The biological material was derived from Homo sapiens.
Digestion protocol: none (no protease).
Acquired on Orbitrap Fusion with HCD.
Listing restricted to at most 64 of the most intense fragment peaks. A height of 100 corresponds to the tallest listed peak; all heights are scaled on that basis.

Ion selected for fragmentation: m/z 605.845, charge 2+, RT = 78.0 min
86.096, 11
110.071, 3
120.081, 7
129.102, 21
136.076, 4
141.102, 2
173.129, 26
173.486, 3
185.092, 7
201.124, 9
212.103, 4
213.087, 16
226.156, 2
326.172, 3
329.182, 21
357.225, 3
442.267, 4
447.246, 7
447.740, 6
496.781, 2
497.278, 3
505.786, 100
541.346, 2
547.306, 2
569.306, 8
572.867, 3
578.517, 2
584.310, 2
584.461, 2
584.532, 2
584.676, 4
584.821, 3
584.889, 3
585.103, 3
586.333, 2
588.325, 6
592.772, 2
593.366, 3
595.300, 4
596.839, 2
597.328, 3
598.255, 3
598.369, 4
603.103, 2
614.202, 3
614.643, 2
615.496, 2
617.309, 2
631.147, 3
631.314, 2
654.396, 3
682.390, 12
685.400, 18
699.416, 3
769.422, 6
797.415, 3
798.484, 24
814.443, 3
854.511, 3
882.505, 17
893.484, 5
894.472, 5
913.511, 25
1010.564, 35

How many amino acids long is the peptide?
Number of residues: 11.

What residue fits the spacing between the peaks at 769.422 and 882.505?
Measured gap 113.083 versus residue mass 113.084: a match to leucine or isoleucine (L/I).

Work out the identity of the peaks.
m/z 329.182: y3
m/z 442.267: y4
m/z 598.369: y5
m/z 685.400: y6
m/z 798.484: y7
m/z 913.511: y8
m/z 1010.564: y9
m/z 505.786: y9++
m/z 201.124: b2
m/z 769.422: b7
m/z 882.505: b8
m/z 547.306: b10++
m/z 496.781: y9-H2O++
m/z 497.278: y9-NH3++
m/z 173.129: a2
m/z 854.511: a8
m/z 596.839: precursor-H2O++
m/z 597.328: precursor-NH3++
m/z 185.092: int(PD-CO)
m/z 212.103: int(PN)
m/z 213.087: int(PD)
m/z 326.172: int(LPD)
m/z 357.225: int(LSR)
m/z 569.306: int(PDLSR)
m/z 682.390: int(PDLSRL)
m/z 86.096: Imm-L/I

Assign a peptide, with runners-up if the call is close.
* SLPDLSRLPNV [confident, 99%]

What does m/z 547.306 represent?
The signal at m/z 547.306 corresponds to b10++, namely the first 10 residues (SLPDLSRLPN), charge 2+.